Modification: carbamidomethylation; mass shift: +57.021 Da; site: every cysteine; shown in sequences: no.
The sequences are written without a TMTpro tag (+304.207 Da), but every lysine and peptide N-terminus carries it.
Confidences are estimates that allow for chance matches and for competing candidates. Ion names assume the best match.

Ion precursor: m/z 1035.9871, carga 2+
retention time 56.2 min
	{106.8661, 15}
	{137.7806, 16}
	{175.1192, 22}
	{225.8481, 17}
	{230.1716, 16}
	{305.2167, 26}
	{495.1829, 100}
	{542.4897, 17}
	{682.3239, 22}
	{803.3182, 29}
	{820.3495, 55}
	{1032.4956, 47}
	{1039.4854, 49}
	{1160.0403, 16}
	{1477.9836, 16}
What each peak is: {"175.1192": "y1", "495.1829": "y3", "820.3495": "y6", "1032.4956": "y8", "682.3239": "b3", "1039.4854": "b6", "803.3182": "y6-NH3", "305.2167": "tag ion"}
Rank 1: MMDLEDVIPLDCCR - good, 90%
Modified residues: only the fixed ones
Formula: C79[13C]7H144N20[15N]2O28S4
Calculated monoisotopic mass: 2069.9579 Da
Mass error: +0.9 ppm
Bond coverage: 5 of 13
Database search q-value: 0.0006
Neutral mass: 2069.960 Da
Order not shown by the fragments: M1-D3, L4-D6, V7-I8, P9-D11

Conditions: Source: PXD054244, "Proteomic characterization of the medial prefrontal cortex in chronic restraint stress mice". The biological source of the sample is Mus musculus. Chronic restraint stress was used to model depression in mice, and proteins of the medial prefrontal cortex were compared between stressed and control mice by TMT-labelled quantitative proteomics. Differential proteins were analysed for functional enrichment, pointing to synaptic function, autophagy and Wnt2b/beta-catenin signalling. Experimental condition: material: medial prefrontal cortex. Cleaved with trypsin. Instrument of acquisition: Orbitrap Fusion Lumos.